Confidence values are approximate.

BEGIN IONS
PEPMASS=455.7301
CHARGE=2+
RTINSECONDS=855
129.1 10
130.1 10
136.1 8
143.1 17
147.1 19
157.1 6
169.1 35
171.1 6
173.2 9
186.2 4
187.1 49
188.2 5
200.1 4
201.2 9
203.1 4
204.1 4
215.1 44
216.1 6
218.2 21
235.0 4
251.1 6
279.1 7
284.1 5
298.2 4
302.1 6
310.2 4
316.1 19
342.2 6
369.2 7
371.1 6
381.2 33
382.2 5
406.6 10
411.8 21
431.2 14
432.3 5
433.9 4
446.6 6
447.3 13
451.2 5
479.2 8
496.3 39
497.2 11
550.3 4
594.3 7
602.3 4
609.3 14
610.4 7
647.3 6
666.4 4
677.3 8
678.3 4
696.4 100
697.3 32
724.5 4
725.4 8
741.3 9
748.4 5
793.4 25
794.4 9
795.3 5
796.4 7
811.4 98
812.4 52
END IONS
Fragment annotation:
y1	147.1
y2	218.2
y3	381.2
y4	496.3
y5	609.3
y6	696.4
y7	811.4
y7(2+)	406.6
b2	215.1
b3	302.1
y1-H2O	129.1
y1-NH3	130.1
y2-H2O	200.1
y2-NH3	201.2
y7-H2O	793.4
b3-H2O	284.1
a2	187.1
Imm-Y	136.1
y3 13C	382.2
y4 13C	497.2
y5 13C	610.4
y6 13C	697.3
y7 13C	812.4
Best hit: VDSIDYAK [99%]
Mods: none | Calculated monoisotopic mass: 909.4444 Da | Precursor mass error: +1.4 ppm | Share of listed intensity explained: 66% | Protein: cellulase (Ccel_1809, B8I316) | Location: 61-68 | Taxon: Ruminiclostridium cellulolyticum | Measured neutral mass: 909.446 Da | Residues the ladder does not order: none

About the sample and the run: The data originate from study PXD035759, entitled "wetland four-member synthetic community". Recorded for this sample: organism: Ruminiclostridium cellulolyticum + Desulfovibrio vulgaris + Methanospirillum hungatei + Methanosaeta concilii; strain: H10 + Hildenborough + JF-1 + GP6; material: cells (quad-culture cell pellet); medium: modified VM medium with 10 g/L cellulose. The protease here was trypsin. Acquisition: HCD on LTQ Orbitrap Elite. Fragment masses are of low resolution, good to about 0.5 m/z.